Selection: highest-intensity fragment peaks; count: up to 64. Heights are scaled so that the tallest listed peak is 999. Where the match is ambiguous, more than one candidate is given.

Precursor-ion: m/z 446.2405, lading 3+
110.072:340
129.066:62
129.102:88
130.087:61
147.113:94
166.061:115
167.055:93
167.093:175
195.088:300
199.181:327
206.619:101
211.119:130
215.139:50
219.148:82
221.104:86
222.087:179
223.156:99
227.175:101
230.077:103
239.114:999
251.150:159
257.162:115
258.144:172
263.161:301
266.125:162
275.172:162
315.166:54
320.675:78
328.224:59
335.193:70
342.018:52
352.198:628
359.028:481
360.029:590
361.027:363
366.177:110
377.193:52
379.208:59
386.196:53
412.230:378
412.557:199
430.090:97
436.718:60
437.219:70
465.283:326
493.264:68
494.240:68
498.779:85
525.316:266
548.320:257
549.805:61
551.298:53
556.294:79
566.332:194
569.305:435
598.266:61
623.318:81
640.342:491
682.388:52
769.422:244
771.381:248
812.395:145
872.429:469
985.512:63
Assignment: THLITMDLHQK
Match confidence: 50%
Close rivals: THIITMDLHQK (prob. 50%)
Neutral mass: 1335.700 Da
Assignments for the first candidate: imm H at 110.072, y1-H2O at 129.102, y1-NH3 at 130.087, y1 at 147.113, internal-LI-CO at 199.181, y3++ at 206.619, a2 at 211.119, internal-IT at 215.139, b2-H2O at 221.104, internal-HL-CO at 223.156, internal-LI at 227.175, b2 at 239.114, internal-HL at 251.150, y2-H2O at 257.162, y2-NH3 at 258.144, y4++ at 263.161, internal-HQ at 266.125, y2 at 275.172, y5++ at 320.675, internal-LIT at 328.224, b3 at 352.198, internal-DLH at 366.177, y6-H2O++ at 377.193, internal-LHQ at 379.208, y6++ at 386.196, y3 at 412.230, y10+++ at 412.557, y7++ at 436.718, b4 at 465.283, y8++ at 493.264, y4 at 525.316, b5-H2O at 548.320, y9++ at 549.805, b5 at 566.332, y5-NH3 at 623.318, y5 at 640.342, y6 at 771.381, b7 at 812.395, y7 at 872.429, y8 at 985.512

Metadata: The sample is from Homo sapiens. Fragment ions were generated by HCD.